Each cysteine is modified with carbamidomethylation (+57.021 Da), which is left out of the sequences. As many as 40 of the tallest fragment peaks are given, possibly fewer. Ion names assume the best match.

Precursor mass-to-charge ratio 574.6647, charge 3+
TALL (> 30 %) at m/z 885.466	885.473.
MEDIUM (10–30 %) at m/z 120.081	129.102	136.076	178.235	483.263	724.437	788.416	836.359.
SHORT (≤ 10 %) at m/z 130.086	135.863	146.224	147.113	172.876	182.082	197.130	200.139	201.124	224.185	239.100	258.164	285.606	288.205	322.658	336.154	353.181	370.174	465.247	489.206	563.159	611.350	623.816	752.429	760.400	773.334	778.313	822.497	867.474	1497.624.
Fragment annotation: y1+ at 147.113, y7+ at 788.416, y8+ at 885.466, b6+ at 611.350, b7+ at 724.437, y1-H2O+ at 129.102, y1-NH3+ at 130.086, b4-NH3++ at 197.130, int(PANS) at 370.174
Rank 1: IKPANSLIPPLNETSK
How sure: 90%
Formula: C77H132N20O24
Calculated monoisotopic mass: 1720.9723 Da
Mass error: -0.0 ppm
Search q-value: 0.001
From protein: Uncharacterized protein LOC113503390 (LOC113503390, A0A7E5WL96)
Location: 1271-1286
Order not shown by the fragments: I1-S6, P10-S15

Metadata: Species listed for the study: Spodoptera frugiperda and Trichoplusia ni. Conditions of this sample: strain: High Five; material: cells; extract: tryptic peptides, high pH reversed-phase prefractionated; method: MaxQuant Andromeda peak list, HCD FTMS. Enzyme used for proteolysis: trypsin. These are deconvoluted peaks, so an ion of higher charge, the precursor included, can appear at its 1+ m/z.